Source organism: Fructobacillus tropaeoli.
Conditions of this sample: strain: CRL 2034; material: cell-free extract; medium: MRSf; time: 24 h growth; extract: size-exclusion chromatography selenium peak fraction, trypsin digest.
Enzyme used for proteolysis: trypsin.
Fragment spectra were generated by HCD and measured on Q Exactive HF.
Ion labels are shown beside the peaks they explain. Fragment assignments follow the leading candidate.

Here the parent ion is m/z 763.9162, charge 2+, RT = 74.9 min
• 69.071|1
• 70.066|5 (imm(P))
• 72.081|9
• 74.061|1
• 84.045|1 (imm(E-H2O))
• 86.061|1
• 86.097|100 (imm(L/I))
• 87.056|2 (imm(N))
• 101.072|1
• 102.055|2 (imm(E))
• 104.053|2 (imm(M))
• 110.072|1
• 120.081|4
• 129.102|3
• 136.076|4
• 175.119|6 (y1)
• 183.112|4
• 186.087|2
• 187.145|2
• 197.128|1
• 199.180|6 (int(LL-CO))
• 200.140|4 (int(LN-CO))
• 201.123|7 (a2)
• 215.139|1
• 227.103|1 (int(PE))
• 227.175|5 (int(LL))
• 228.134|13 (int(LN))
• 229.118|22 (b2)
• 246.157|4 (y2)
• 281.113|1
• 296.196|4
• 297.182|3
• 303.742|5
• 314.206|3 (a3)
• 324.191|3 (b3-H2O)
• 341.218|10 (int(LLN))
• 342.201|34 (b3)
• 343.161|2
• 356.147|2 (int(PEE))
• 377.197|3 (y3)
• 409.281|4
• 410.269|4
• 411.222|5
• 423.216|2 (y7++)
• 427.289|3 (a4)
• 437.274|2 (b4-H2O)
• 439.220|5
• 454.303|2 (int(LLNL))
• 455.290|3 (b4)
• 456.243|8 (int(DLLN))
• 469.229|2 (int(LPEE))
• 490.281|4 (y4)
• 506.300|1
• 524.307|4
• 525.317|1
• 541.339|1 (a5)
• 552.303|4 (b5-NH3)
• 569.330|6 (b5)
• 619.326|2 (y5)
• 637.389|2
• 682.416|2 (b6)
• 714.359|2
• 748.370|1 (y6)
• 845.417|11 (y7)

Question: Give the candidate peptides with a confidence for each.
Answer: LDLLNLPEELMAR
Assignment confidence: near certain, 99%

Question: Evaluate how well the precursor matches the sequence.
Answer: The calculated m/z comes out at 763.9160, for an error of +0.3 ppm.

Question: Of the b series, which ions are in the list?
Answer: b2, b3, b4, b5 and b6.

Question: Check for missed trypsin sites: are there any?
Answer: Count: 0.

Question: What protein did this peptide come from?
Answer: Hydroxymethylglutaryl-CoA reductase (HMG1) (R53137_KAKDMLNK_00869, A0ABM9MV35), residues 14 to 26; it is shared, with other genes numbering 1.